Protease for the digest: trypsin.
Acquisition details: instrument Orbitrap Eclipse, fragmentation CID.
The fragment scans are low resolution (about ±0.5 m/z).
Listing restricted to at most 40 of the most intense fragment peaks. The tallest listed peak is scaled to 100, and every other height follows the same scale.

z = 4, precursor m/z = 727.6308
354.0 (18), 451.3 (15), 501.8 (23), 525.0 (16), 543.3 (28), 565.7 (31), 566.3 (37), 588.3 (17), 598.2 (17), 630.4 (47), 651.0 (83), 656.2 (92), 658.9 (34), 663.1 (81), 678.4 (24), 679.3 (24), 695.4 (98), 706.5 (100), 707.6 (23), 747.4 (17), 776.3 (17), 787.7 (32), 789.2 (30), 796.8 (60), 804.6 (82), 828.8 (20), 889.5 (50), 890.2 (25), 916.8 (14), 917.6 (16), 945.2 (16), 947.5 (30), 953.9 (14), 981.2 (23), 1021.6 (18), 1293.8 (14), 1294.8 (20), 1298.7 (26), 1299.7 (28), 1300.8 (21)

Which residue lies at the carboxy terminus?
Lysine, written K.

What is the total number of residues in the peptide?
The peptide is 19 residues long.

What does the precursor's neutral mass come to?
2906.494 Da, from (m/z − 1.00728) × 4.

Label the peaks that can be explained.
451.3 y1 +K(+304.21)
588.3 y2 +H
947.5 y5 +PVY
651.0 y8^2 +PQQ
796.8 y10^2 +YQ
889.5 y12^2 +GE
953.9 y13^2 +Q
789.2 y17^3
543.3 b2 +(+304.21)-TH
706.5 b3 +Y
354.0 b3^2
501.8 b6^2 +PAQ
566.3 b7^2 +Q
658.9 b9^2 +GE
804.6 b11^2 +YQ
916.8 b13^2 +PQ
981.2 b14^2 +Q
1298.7 b9-18
678.4 a3
707.6 b3 isotope

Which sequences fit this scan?
(+304.21)-THYPAQQGEYQPQQPVYHK(+304.21), probability 99%

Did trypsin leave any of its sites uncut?
Missed sites: 0.

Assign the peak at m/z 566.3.
You are looking at b7^2 at m/z 566.3, which corresponds to the first 7 residues (THYPAQQ), charge 2+.

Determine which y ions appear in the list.
y1, y2, y5, y8, y10, y12, y13 and y17.